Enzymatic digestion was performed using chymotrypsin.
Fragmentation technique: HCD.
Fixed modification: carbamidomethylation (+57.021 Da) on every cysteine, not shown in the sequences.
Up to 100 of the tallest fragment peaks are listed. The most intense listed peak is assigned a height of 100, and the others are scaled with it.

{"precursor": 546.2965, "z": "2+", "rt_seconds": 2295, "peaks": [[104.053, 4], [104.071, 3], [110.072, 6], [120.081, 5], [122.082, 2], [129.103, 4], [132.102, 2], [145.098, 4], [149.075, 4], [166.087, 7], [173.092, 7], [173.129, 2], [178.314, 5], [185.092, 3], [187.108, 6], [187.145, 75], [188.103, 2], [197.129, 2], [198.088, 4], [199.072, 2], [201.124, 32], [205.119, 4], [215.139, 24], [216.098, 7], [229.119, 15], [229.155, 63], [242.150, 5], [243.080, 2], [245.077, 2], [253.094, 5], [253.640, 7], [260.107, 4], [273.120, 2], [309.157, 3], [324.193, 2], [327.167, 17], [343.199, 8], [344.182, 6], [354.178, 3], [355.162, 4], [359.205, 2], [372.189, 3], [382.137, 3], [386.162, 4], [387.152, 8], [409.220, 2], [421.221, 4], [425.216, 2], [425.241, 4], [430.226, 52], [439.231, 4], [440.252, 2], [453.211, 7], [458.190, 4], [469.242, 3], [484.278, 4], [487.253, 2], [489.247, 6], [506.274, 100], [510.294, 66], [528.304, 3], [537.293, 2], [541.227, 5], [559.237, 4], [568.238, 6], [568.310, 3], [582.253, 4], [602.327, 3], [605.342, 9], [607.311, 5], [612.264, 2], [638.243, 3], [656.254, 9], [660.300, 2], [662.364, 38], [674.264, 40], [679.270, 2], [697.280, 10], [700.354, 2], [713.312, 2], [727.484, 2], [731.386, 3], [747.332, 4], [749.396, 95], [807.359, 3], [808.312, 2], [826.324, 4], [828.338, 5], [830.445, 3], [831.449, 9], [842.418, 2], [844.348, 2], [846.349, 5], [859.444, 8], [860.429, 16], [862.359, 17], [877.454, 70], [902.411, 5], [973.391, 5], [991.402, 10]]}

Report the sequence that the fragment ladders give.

A neutral mass of 1090.578 Da follows from the precursor at m/z 546.2965 with charge 2+.

From the C-terminus, the y series, with water plus one proton (19.018) as its origin:
y1 166.087: +147.069 = F
y3 409.220: +243.133 = a gap consistent with D + K, or R + S
y4 506.274: +97.054 = P
y5 605.342: +99.068 = V
y6 662.364: +57.022 = G
y7 749.396: +87.032 = S
y8 877.454: +128.058 = Q
Subtracting the last y ion from MH+: 214.13 = a gap consistent with L/I + T

b ladder (N-terminus first), start = proton (1.007):
b2 215.139: +214.132 = a gap consistent with L/I + T
b3 343.199: +128.060 = Q
b4 430.226: +87.027 = S
b5 487.253: +57.027 = G

From these steps alone: (214.132 Da)QSGVP(243.133 Da)F.

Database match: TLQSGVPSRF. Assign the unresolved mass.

214.132: TL, 214.132 by calculation
243.133: SR, 243.133 by calculation
Its calculated mass is 1090.577 Da, and the precursor gives 1090.578.

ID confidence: confident, 99%
Peaks accounted for: F immonium 120.08 | y1 166.09 | internal-PS 185.09 | a2 187.15 | internal-QS-CO 188.10 | b2-H2O 197.13 | internal-QS-H2O 198.09 | b2 215.14 | internal-QS 216.10 | internal-LQ 242.15 | internal-QSG 273.12 | b3 343.20 | internal-QSGV 372.19 | y3 409.22 | b4 430.23 | y8 2+ 439.23 | b5-H2O 469.24 | b5 487.25 | y4-NH3 489.25 | y4 506.27 | parent-H2O 2+ 537.29 | b6-H2O 568.31 | y5 605.34 | y6 662.36 | y7-H2O 731.39 | y7 749.40 | y8-H2O 859.44 | y8-NH3 860.43 | y8 877.45